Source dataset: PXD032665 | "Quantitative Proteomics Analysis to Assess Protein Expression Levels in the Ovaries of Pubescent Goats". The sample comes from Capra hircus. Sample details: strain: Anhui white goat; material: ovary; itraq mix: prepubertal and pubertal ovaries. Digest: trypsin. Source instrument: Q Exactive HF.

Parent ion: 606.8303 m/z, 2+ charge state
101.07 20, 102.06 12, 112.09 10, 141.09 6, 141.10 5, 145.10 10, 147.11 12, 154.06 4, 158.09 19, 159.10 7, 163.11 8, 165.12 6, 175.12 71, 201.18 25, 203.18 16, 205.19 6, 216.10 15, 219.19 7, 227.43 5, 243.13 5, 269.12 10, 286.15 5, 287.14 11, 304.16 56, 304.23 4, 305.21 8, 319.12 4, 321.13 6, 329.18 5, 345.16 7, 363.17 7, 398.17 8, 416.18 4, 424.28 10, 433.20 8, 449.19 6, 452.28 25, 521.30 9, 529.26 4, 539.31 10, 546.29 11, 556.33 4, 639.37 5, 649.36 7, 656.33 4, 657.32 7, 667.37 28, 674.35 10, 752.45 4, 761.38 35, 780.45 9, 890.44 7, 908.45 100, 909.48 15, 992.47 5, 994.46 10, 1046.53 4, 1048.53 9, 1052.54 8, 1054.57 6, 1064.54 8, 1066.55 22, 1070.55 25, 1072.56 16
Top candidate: (itraq8)-FSQLEER
Reliability: near certain, 99%
Formula: C46[13C]7H85N14[15N]O17 | Monoisotopic mass: 1211.6453 Da | Mass error: +0.6 ppm | Bond coverage: 6 of 6 | Measured neutral mass: 1211.646 Da
Interpreted peaks: 175.12: y1 | 304.16: y2 | 433.20: y3 | 546.29: y4 | 674.35: y5 | 761.38: y6 | 452.28: b1 | 539.31: b2 | 667.37: b3 | 780.45: b4 | 158.09: y1-NH3 | 286.15: y2-H2O | 287.14: y2-NH3 | 416.18: y3-NH3 | 529.26: y4-NH3 | 656.33: y5-H2O | 657.32: y5-NH3 | 521.30: b2-H2O | 649.36: b3-H2O | 424.28: a1 | 639.37: a3 | 752.45: a4 | 216.10: internal-SQ | 243.13: internal-LE | 329.18: internal-SQL | 101.07: Imm-Q | 102.06: Imm-E | 112.09: Imm-R-NH3